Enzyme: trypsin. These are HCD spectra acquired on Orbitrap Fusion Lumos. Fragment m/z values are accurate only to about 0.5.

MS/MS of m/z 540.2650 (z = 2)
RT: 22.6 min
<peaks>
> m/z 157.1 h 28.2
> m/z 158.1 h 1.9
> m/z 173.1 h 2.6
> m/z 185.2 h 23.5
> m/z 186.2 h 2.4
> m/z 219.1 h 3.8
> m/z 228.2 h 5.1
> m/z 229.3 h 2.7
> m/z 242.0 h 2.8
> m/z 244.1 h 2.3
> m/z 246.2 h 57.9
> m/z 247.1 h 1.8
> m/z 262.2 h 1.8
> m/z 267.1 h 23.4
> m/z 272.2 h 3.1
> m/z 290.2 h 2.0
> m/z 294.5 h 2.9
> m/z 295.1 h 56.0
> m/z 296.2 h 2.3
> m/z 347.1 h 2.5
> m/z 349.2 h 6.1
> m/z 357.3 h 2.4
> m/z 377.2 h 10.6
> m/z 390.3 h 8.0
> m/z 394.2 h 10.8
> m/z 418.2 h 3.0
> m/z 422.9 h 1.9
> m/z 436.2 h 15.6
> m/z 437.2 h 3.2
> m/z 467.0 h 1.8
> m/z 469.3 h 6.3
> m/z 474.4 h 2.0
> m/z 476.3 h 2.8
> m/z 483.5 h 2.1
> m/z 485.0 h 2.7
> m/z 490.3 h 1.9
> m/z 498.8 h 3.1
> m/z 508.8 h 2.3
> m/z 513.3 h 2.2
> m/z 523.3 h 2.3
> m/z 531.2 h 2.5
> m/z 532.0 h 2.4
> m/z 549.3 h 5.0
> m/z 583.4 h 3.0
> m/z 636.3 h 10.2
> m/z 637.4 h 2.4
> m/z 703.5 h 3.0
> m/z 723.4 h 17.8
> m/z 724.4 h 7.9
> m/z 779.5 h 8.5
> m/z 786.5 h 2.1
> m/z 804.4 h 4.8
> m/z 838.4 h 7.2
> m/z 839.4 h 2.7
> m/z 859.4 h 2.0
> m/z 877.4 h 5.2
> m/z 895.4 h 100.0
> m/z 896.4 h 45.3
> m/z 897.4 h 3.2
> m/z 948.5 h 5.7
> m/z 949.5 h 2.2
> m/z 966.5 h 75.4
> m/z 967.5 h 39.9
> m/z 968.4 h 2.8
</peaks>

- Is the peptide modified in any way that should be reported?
  None.

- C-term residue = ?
  K = lysine.

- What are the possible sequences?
  IAGDSSISSDK (confidence 99%)

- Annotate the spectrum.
  157.1 → a2
185.2 → b2
244.1 → y2-H2O
262.2 → y2
349.2 → y3
357.3 → b4
418.2 → y4-H2O
436.2 → y4
437.2 → y4 iso1
513.3 → b6-H2O
549.3 → y5
636.3 → y6
637.4 → y6 iso1
723.4 → y7
724.4 → y7 iso1
838.4 → y8
839.4 → y8 iso1
877.4 → y9-H2O
895.4 → y9
896.4 → y9 iso1
948.5 → y10-H2O
966.5 → y10
967.5 → y10 iso1

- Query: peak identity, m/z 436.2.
  It is y4 at m/z 436.2: the last 4 residues (SSDK), charge 1+.

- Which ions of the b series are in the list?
  b2 and b4.